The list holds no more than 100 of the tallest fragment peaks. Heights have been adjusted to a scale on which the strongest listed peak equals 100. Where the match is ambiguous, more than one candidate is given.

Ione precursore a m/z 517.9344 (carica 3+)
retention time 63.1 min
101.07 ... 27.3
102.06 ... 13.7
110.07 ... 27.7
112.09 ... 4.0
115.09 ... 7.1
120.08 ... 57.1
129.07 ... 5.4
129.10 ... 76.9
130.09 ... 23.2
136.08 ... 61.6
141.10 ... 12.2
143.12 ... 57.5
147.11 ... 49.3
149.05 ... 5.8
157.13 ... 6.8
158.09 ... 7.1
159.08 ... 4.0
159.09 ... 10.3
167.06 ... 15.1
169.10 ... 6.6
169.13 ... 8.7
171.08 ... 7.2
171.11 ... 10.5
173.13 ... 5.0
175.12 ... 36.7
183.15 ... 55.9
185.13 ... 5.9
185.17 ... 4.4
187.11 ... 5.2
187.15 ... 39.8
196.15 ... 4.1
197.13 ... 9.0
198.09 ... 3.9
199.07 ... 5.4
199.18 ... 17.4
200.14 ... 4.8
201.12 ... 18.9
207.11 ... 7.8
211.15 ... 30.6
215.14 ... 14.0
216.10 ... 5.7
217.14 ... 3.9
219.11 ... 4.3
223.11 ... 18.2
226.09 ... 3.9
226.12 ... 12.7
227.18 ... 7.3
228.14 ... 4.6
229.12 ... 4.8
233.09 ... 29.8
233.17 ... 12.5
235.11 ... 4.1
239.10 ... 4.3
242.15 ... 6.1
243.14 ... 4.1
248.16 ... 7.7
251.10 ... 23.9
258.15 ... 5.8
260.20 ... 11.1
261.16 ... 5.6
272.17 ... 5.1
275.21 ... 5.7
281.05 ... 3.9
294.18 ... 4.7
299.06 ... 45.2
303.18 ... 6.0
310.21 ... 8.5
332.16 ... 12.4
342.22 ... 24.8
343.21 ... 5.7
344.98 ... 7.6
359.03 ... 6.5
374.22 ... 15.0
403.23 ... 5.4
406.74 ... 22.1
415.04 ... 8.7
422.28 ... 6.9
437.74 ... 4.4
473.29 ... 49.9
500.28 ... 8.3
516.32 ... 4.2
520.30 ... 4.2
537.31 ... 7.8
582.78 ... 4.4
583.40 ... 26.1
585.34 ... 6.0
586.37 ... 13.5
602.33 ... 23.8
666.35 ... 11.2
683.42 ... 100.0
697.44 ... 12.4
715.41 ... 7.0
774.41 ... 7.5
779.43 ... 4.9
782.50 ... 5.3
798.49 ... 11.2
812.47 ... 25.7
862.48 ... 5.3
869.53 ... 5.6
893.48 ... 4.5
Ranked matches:
  APQSFQNLEDFKK [high]
Mods: none
Calculated monoisotopic mass: 1550.7729 Da
Bonds covered: 8 of 12
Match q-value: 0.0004
From protein: MHD domain-containing protein (CAALFM_C400420CA, A0A1D8PL12)
Location: 150-162
Taxon: Candida albicans
Order not fixed by the main ion series: A1-P2, Q3-Q6
Peak labels: imm. Q = 101.07 | imm. E = 102.06 | imm. F = 120.08 | y(1)-H2O = 129.10 | y(1)-NH3 = 130.09 | a(2) = 141.10 | y(1) = 147.11 | b(2) = 169.10 | y(2) = 275.21 | y(3) = 422.28 | y(4) = 537.31 | y(5) = 666.35 | y(6) = 779.43 | y(7) = 893.48
Likely co-fragmented peptide: YSVPIVAAGR (2+), giving y(1) = 175.12 | b(2) = 251.10 | y(3) = 303.18 | y(4) = 374.22 | y(5) = 473.29 | y(6) = 586.37 | y(7) = 683.42

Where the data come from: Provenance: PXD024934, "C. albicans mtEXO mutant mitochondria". Taxonomy: Candida albicans. Experimental condition: material: isolated mitochondria; extract: FASP trypsin digest. Enzyme: trypsin. Which instrument and fragmentation? LTQ Orbitrap Elite and HCD.